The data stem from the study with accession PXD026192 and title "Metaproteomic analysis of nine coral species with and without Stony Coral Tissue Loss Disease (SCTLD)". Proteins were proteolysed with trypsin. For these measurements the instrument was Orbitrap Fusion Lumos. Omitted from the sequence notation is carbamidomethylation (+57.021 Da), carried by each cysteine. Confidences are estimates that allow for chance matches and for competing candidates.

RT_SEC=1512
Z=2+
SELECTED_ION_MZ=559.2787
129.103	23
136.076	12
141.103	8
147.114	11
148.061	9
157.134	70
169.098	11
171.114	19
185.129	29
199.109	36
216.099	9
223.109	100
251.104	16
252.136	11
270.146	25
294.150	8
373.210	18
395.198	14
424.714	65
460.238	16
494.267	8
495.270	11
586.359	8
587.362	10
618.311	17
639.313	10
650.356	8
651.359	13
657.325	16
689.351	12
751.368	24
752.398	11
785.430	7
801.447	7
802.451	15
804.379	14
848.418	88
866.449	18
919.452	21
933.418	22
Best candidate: TPAPGAYSPEK, 0.90
Calculated monoisotopic mass: 1116.5451 Da
Bonds covered: 6 of 10
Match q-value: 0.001
Neutral mass: 1116.543 Da
Peak identities: 129.10: y1-18 | 136.08: imm Y | 141.10: int PA-28 | 147.11: y1 | 169.10: int PA | 171.11: a2 | 199.11: b2 | 223.11: int YS-28 | 251.10: int YS | 252.14: b3-18 | 270.15: b3 | 373.21: y3 | 424.71: y8^2 | 460.24: y4 | 751.37: y7 | 848.42: y8 | 919.45: y9